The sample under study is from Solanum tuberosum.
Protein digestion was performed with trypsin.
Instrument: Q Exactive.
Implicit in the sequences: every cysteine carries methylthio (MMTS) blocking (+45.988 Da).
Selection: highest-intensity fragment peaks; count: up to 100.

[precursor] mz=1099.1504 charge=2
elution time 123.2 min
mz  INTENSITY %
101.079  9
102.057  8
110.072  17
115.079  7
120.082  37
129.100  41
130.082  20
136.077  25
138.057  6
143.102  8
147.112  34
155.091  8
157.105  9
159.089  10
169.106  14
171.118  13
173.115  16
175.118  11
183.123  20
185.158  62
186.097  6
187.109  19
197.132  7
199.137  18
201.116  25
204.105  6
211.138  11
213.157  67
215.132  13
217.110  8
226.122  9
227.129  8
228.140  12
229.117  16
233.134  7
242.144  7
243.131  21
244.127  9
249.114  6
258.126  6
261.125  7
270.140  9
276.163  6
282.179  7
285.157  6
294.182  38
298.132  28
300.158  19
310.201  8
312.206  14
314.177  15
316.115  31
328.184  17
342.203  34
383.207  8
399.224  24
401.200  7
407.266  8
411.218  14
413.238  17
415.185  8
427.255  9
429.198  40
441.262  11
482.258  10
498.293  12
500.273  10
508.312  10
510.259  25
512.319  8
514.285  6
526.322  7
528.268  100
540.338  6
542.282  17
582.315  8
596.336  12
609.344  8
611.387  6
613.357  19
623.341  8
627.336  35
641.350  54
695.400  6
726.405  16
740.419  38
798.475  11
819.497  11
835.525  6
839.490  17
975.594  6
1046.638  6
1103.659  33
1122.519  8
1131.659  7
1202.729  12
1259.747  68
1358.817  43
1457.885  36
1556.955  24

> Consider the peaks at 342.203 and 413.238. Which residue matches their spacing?
The spacing comes out at 71.035. That corresponds to alanine (A), residue mass 71.037.

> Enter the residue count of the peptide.
Number of residues: 21.

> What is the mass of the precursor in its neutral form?
The m/z less the proton mass (1.00728), all multiplied by 2, is 2196.286 Da.

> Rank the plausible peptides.
VLEADIVVVGVGARPLTTLFK, probability 0.99

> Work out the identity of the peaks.
imm(E) (102.057), imm(F) (120.082), y1 (147.112), b2 (213.157), int. DI (229.117), int. GVGA (285.157), y2 (294.182), int. ADI (300.158), int. EAD (316.115), b3 (342.203), int. ADIV (399.224), y3 (407.266), b4 (413.238), int. DIVV (427.255), int. LEAD (429.198), a5 (500.273), y4 (508.312), b5-H2O (510.259), int. PLTTL (526.322), b5 (528.268), a6 (613.357), b6-H2O (623.341), b6 (641.350), b7 (740.419), y7 (819.497), y16++ (835.525), b8 (839.490), y8 (975.594), y9 (1046.638), y10 (1103.659), y11 (1202.729), y12 (1259.747), y13 (1358.817), y14 (1457.885), y15 (1556.955)

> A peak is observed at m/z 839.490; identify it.
It is b8 at m/z 839.490: the first 8 residues (VLEADIVV), charge 1+.

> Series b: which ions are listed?
b2, b3, b4, b5, b6, b7 and b8.

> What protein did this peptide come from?
monodehydroascorbate reductase (NADH) (KY290_035828, A0ABQ7TSL0), residues 249 to 269.

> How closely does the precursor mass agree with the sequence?
Theoretical m/z 1099.1514; mass error -0.9 ppm.